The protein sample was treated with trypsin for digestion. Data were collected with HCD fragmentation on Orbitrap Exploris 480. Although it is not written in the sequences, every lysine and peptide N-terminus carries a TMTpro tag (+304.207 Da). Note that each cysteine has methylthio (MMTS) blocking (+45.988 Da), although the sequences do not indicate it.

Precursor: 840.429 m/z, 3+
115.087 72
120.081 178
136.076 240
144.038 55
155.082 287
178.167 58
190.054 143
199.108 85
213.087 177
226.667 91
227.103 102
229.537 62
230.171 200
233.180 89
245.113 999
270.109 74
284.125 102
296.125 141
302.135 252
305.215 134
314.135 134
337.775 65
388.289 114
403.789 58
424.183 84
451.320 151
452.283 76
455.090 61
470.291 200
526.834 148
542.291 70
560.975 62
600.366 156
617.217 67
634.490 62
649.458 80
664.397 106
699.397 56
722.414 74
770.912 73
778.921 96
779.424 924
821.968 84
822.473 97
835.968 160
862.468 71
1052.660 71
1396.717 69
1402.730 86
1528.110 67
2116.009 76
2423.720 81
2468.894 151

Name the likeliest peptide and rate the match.
KSDLFQDDLYPDTAGPE
Reliability: 99%

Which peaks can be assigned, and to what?
245.113  y2
302.135  y3
470.291  b3 2+
1052.660  b4
526.834  b4 2+
600.366  b5 2+
664.397  b6 2+
779.424  b8 2+
835.968  b9 2+
227.103  y2-H2O
284.125  y3-H2O
770.912  b8-NH3 2+
155.082  int GP
213.087  int PD
296.125  int PDT-H2O
314.135  int PDT
120.081  immonium F
136.076  immonium Y
305.215  intact tag

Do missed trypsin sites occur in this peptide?
Yes: after K1 (1 in all).

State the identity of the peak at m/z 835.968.
m/z 835.968 is b9 2+: the first 9 residues (KSDLFQDDL), charge 2+.